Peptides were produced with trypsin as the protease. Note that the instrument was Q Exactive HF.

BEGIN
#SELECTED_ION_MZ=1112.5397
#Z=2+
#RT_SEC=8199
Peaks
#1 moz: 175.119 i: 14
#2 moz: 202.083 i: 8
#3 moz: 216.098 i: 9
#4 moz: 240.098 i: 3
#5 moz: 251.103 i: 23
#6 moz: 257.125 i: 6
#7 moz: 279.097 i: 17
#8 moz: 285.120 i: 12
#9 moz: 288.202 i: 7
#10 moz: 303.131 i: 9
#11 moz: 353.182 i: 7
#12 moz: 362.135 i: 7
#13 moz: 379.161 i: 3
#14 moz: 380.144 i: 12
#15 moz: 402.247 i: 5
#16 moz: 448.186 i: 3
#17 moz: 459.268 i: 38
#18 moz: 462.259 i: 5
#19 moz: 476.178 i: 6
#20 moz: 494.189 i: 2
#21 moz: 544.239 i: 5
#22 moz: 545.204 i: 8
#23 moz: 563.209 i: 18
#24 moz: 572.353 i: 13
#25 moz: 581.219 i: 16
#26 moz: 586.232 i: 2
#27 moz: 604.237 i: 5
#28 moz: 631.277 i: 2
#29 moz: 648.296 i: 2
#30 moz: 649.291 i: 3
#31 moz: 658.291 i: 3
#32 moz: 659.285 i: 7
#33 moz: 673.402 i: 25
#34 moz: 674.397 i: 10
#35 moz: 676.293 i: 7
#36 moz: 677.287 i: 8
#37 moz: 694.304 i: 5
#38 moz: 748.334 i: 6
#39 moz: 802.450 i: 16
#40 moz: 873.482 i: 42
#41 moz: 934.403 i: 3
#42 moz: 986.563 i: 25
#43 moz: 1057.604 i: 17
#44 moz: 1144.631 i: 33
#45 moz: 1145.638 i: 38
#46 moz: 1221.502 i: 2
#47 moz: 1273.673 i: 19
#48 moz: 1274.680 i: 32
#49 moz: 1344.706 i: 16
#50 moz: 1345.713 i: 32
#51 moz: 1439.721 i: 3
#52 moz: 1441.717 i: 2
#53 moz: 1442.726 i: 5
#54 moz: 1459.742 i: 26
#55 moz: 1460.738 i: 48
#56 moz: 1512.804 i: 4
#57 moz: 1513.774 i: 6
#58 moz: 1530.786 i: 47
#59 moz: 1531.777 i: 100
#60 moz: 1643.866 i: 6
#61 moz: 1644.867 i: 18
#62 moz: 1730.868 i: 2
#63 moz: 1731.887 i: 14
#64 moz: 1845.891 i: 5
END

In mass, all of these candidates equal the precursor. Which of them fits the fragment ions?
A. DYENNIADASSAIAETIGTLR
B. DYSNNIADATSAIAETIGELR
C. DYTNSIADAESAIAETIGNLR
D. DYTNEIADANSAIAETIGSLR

C, sequence DYTNSIADAESAIAETIGNLR. b and y ions matched in the spectrum: 3 for A, 3 for B, 22 for C and 6 for D.

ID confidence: confident
Peak identities: [(1530.79, "y15"), (873.48, "y8"), (459.27, "y4"), (1145.64, "y11 13C"), (1144.63, "y11"), (1459.74, "y14"), (673.40, "y6"), (986.56, "y9"), (251.10, "a2"), (1273.67, "y12"), (563.21, "b5-H2O"), (279.10, "b2"), (1057.60, "y10"), (1344.71, "y13"), (802.45, "y7"), (581.22, "b5"), (175.12, "y1"), (572.35, "y5"), (285.12, "internal TNS-H2O"), (380.14, "b3"), (216.10, "internal TN"), (303.13, "internal TNS"), (677.29, "b6-NH3"), (202.08, "internal NS"), (288.20, "y2"), (362.14, "b3-H2O"), (676.29, "b6-H2O"), (476.18, "b4-H2O"), (1643.87, "y16"), (1513.77, "y15-NH3"), (1442.73, "y14-NH3"), (402.25, "y3"), (694.30, "b6"), (379.16, "internal YTN"), (1221.50, "b12-NH3"), (494.19, "b4"), (1441.72, "y14-H2O"), (1730.87, "y17")]